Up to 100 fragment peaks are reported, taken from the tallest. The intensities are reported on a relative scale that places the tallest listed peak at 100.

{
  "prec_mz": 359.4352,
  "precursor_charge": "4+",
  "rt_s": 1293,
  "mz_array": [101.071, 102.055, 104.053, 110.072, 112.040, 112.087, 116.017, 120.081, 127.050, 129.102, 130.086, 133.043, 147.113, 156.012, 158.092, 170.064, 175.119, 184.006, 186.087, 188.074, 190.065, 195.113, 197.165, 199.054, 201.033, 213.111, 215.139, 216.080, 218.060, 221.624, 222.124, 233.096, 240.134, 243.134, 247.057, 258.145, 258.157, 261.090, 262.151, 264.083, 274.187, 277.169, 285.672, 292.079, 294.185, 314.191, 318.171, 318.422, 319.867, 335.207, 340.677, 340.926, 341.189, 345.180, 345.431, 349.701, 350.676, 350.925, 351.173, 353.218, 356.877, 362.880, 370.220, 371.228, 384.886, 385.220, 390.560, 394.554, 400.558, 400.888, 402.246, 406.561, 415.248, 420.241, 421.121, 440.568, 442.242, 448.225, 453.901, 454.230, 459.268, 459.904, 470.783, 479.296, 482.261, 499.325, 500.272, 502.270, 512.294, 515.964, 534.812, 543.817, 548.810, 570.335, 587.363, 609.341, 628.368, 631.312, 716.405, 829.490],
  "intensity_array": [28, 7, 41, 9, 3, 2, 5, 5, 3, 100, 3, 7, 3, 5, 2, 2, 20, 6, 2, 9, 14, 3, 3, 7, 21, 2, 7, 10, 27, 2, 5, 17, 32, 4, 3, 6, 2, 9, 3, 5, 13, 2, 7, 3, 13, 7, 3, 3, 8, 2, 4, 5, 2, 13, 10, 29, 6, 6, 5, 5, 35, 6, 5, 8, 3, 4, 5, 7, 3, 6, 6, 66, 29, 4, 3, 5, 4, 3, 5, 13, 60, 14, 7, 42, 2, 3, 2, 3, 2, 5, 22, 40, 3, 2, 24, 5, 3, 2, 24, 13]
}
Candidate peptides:
* GC(cam)MEKIEKGQVR (99%)
Elemental formula: C58H103N19O19S2; Calculated mass: 1433.7119 Da; Error: -0.1 ppm; Species: Homo sapiens; Observed mass: 1433.712 Da; Stretches of unproven order: none
Peak labels: 175.119 y1; 274.187 y2; 402.246 y3; 459.268 y4; 587.363 y5; 294.185 y5 2+; 716.405 y6; 829.490 y7; 415.248 y7 2+; 277.169 y7 3+; 479.296 y8 2+; 319.867 y8 3+; 543.817 y9 2+; 362.880 y9 3+; 609.341 y10 2+; 406.561 y10 3+; 459.904 y11 3+; 345.180 y11 4+; 218.060 b2; 158.092 y1-NH3; 385.220 y3-NH3; 442.242 y4-NH3; 221.624 y4-NH3 2+; 570.335 y5-NH3; 285.672 y5-NH3 2+; 349.701 y6-H2O 2+; 470.783 y8-NH3 2+; 534.812 y9-H2O 2+; 190.065 a2; 186.087 internal GQ; 215.139 internal IE-CO; 233.096 internal ME-CO; 240.134 internal EK-H2O; 243.134 internal IE; 258.145 internal EK; 261.090 internal ME; 264.083 internal C(cam)M-CO; 292.079 internal C(cam)M; 353.218 internal EKI-H2O; 371.228 internal EKI; 421.121 internal C(cam)ME; 499.325 internal KIEK; 500.272 internal EKIE; 502.270 internal MEKI; 101.071 Imm-Q; 102.055 Imm-E; 104.053 Imm-M; 112.087 Imm-R-NH3; 133.043 Imm-C(cam); 345.431 y11 4+ M+1

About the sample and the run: Organism: Homo sapiens. The sample: strain: K562; material: cytoplasmic fraction; extract: total protein; method: nanoLC-MS/MS Q Exactive Plus, data-dependent; fraction: unfractionated. Digestion of the proteins employed trypsin. Acquired with HCD fragmentation.